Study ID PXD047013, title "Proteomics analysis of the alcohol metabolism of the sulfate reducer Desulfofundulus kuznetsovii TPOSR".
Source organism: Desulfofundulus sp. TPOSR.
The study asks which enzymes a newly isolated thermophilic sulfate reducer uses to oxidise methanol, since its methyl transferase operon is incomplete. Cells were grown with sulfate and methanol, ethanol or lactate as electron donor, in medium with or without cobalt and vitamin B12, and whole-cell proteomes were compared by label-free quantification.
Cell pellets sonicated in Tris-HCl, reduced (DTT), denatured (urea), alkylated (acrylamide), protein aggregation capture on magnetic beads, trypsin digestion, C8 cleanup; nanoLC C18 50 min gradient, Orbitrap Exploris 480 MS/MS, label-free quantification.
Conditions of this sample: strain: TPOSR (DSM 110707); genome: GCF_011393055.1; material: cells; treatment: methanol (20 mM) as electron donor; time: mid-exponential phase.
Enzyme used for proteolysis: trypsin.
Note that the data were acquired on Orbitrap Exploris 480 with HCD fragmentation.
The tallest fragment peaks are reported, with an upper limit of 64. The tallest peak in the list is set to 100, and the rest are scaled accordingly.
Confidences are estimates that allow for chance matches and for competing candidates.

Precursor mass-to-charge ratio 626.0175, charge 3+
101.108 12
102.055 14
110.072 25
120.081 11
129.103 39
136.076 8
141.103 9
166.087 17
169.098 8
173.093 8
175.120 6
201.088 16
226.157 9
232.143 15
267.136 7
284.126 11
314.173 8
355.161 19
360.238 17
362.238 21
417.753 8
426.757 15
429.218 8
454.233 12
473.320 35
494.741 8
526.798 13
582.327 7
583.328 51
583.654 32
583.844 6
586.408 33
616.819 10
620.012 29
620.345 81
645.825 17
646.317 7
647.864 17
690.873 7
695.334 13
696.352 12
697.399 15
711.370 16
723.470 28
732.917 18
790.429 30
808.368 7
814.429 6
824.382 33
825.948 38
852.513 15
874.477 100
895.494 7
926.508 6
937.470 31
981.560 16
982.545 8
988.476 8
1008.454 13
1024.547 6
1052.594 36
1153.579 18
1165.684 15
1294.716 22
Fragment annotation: y1 (175.120); y2 (232.143); y3 (360.238); y4 (473.320); y5 (586.408); y6 (723.470); y6^2 (362.238); y7 (852.513); y7^2 (426.757); y8 (981.560); y9 (1052.594); y9^2 (526.798); y10 (1165.684); y11 (1294.716); y11^2 (647.864); y12^2 (697.399); y13^2 (732.917); y14^2 (790.429); y15^2 (825.948); y16^2 (874.477); b2 (226.157); b6 (582.327); b7 (711.370); b9 (895.494); b10 (1024.547); b11 (1153.579); b12^2 (645.825); y7-H2O^2 (417.753); a1 (101.108); precursor-H2O^3 (620.012); precursor-NH3^3 (620.345); internal PA-CO (141.103); internal PA (169.098); internal AE-CO (173.093); internal AE (201.088); internal PAD (284.126); internal EIA (314.173); internal PADA (355.161); internal PADAV (454.233); Imm-E (102.055); Imm-H (110.072)
Peptide matches: {"KPADAVEIAEEHLLKGR": 0.99}
Precursor error: +4.9 ppm
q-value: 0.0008
Precursor neutral mass: 1875.031 Da
Peptide ends: one end was not made by the enzyme
Order not shown by the fragments: none